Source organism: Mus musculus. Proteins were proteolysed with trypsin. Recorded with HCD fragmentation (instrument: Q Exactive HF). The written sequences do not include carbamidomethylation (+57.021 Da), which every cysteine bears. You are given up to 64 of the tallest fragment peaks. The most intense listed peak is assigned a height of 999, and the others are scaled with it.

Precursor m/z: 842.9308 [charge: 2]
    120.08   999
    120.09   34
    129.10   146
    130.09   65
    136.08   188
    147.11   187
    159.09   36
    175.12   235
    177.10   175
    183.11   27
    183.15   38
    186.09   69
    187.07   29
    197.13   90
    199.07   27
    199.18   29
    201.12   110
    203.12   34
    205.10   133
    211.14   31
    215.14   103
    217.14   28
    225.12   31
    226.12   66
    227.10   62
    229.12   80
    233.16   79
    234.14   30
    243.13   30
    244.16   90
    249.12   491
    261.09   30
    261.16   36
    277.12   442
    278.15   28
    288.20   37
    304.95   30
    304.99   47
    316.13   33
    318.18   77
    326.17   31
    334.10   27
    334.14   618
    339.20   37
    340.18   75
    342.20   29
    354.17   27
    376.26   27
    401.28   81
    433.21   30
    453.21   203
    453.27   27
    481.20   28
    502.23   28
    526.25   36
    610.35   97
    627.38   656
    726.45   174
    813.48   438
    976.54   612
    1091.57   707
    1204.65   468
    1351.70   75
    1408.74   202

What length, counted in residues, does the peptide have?
The peptide is 14 residues long.

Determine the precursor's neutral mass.
1683.847 Da, where the mass equals 2 times (m/z − 1.00728).

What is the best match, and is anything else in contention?
#1 FEGFLDYSVPEILR	almost certain, 99%

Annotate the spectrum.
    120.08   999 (imm F)
    120.09   34 (unknown)
    129.10   146 (unknown)
    130.09   65 (unknown)
    136.08   188 (imm Y)
    147.11   187 (unknown)
    159.09   36 (unknown)
    175.12   235 (y1)
    177.10   175 (int(GF-CO))
    183.11   27 (unknown)
    183.15   38 (unknown)
    186.09   69 (unknown)
    187.07   29 (int(EG))
    197.13   90 (int(VP))
    199.07   27 (unknown)
    199.18   29 (unknown)
    201.12   110 (int(LD-CO))
    203.12   34 (unknown)
    205.10   133 (int(GF))
    211.14   31 (unknown)
    215.14   103 (int(EI-CO))
    217.14   28 (unknown)
    225.12   31 (int(EI-H2O))
    226.12   66 (unknown)
    227.10   62 (int(PE))
    229.12   80 (int(LD))
    233.16   79 (int(FL-CO))
    234.14   30 (unknown)
    243.13   30 (int(EI))
    244.16   90 (unknown)
    249.12   491 (a2)
    261.09   30 (unknown)
    261.16   36 (int(FL))
    277.12   442 (b2)
    278.15   28 (unknown)
    288.20   37 (y2)
    304.95   30 (unknown)
    304.99   47 (unknown)
    316.13   33 (b3-H2O)
    318.18   77 (int(GFL))
    326.17   31 (int(VPE))
    334.10   27 (unknown)
    334.14   618 (b3)
    339.20   37 (unknown)
    340.18   75 (int(PEI))
    342.20   29 (unknown)
    354.17   27 (unknown)
    376.26   27 (unknown)
    401.28   81 (y3)
    433.21   30 (int(GFLD))
    453.21   203 (a4)
    453.27   27 (int(PEIL))
    481.20   28 (b4)
    502.23   28 (unknown)
    526.25   36 (unknown)
    610.35   97 (y5-NH3)
    627.38   656 (y5)
    726.45   174 (y6)
    813.48   438 (y7)
    976.54   612 (y8)
    1091.57   707 (y9)
    1204.65   468 (y10)
    1351.70   75 (unknown)
    1408.74   202 (y12)

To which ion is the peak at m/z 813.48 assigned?
m/z 813.48 represents y7, namely the last 7 residues (SVPEILR), charge 1+.

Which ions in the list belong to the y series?
y1, y2, y3, y5, y6, y7, y8, y9, y10 and y12.

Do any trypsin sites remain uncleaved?
No.

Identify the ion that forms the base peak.
Ion imm F is the peak at m/z 120.08: the immonium ion of phenylalanine.